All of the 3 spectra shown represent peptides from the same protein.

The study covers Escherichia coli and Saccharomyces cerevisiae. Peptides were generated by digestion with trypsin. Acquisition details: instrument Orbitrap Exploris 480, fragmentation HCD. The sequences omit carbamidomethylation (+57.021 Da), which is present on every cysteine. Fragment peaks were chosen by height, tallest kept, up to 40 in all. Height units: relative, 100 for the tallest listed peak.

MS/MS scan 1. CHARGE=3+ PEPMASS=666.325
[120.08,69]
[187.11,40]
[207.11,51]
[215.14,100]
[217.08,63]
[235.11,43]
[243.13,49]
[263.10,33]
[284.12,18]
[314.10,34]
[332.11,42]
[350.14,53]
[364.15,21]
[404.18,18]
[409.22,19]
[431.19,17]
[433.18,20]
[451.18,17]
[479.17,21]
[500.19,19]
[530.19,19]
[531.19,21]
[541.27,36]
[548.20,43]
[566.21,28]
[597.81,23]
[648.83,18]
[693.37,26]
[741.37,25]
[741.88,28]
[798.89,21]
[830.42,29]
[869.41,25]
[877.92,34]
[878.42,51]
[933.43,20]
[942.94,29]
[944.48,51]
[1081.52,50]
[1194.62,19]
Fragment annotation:
215.14  a2
120.08  imm. F
217.08  int TD
207.11  int FS-CO
944.48  y8
878.42  y15(2+) 13C
1081.52  y9
243.13  b2
235.11  int FS
541.27  y9(2+)
877.92  y15(2+)
830.42  y7
741.88  y12(2+) 13C
693.37  y6
741.37  y12(2+)
869.41  y15-NH3(2+)
597.81  y10(2+)
798.89  y13(2+)
933.43  y16-H2O(2+)
1194.62  y10
409.22  y3
Sequence: LEGTDWTIHNHANVFSR
Confidence in the match: 0.99

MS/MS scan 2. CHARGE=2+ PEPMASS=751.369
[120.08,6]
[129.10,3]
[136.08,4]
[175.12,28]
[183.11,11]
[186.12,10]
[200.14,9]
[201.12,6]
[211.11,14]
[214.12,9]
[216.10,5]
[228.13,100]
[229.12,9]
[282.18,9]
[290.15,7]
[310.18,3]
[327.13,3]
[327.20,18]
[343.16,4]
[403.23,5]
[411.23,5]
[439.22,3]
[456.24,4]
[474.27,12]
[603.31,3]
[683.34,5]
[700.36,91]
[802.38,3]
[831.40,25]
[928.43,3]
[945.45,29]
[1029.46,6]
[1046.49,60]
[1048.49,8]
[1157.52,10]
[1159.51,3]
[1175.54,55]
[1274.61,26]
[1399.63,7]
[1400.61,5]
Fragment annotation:
228.13  b2
700.36  y6
1046.49  y9
1175.54  y10
945.45  y8
175.12  y1
1274.61  y11
831.40  y7
327.20  b3
211.11  b2-NH3
474.27  y4
186.12  int NV-CO
1157.52  y10-H2O
214.12  int NV
200.14  a2
229.12  int VE
290.15  y2
201.12  int VE-CO
1029.46  y9-NH3
411.23  int PEAL
216.10  int TN
683.34  y6-NH3
403.23  y3
456.24  b4
343.16  int NVE
802.38  b7
603.31  y5
310.18  b3-NH3
439.22  b4-NH3
928.43  y8-NH3
Sequence: LNVETNMPEALDR
Confidence in the match: 0.99

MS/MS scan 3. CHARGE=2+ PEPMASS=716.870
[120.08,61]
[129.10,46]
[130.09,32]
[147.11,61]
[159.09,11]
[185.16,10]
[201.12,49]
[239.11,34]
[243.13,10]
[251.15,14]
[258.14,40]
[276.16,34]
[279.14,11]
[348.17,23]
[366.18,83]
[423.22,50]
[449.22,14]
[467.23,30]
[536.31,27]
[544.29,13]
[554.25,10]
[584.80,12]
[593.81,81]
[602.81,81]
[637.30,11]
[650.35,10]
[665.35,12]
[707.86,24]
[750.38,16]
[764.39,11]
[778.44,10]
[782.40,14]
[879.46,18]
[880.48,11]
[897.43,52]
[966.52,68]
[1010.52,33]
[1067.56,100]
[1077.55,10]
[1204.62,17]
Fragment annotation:
1067.56  y9
366.18  b3
602.81  y10(2+)
593.81  y10-H2O(2+)
966.52  y8
147.11  y1
120.08  imm. F
897.43  b8
423.22  y3
201.12  a2
129.10  y1-H2O
258.14  y2-H2O
276.16  y2
239.11  int HT
1010.52  b9
130.09  y1-NH3
467.23  b4
536.31  y4
707.86  prec-H2O(2+)
348.17  b3-H2O
1204.62  y10
750.38  b7-H2O
449.22  b8(2+)
251.15  int IH
665.35  y5
637.30  b6-H2O
650.35  y11-H2O(2+)
243.13  int LE
778.44  y6
554.25  b5
Sequence: DIHTSTLELFEK
Confidence in the match: 0.99

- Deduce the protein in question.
  Ribosomal RNA large subunit methyltransferase G (rlmG, Q8XAK8, Escherichia coli).

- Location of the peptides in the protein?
  DIHTSTLELFEK (146-157), LEGTDWTIHNHANVFSR (194-210), LNVETNMPEALDR (270-282).

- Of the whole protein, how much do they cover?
  They cover 42 of 378 residues (11%).